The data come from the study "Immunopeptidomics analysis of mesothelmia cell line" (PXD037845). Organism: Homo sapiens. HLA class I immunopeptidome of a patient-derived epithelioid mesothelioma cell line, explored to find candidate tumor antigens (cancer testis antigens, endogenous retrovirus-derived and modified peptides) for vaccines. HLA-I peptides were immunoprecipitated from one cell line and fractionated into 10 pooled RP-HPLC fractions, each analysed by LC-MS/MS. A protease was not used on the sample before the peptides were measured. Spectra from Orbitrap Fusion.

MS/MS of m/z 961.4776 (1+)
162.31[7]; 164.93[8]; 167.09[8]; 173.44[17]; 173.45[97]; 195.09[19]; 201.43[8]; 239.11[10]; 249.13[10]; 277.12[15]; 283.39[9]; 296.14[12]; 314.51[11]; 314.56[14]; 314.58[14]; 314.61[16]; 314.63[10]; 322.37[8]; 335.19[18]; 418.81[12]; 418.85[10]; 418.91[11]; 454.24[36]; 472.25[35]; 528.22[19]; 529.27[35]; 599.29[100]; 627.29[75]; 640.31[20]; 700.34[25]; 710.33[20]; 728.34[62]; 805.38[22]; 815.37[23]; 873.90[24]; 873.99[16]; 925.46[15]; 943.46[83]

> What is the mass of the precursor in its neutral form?
The m/z less the proton mass (1.00728), all multiplied by 1, is 960.470 Da.

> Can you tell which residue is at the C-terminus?
Lysine (K).

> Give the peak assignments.
335.19: y3 +TSK; 472.25: y4 +H; 529.27: y5 +G; 805.38: y7 +FE; 627.29: b6; 728.34: b7 +T; 815.37: b8 +S; 454.24: y4-H2O; 640.31: y6-H2O; 710.33: b7-H2O; 599.29: a6; 700.34: a7; 943.46: precursor-H2O; 167.09: int(GH-CO); 195.09: int(GH); 239.11: int(HT); 277.12: int(FE); 296.14: int(GHT)

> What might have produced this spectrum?
* GVFEGHTSK [99%]

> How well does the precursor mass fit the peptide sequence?
Compared with the calculated m/z (961.4738), the error amounts to +4.0 ppm.

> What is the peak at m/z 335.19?
mz=335.19; ion=y3; description=the last 3 residues (TSK), charge 1+

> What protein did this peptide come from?
Zinc finger protein 106 (ZNF106, Q9H2Y7), residues 1565 to 1573.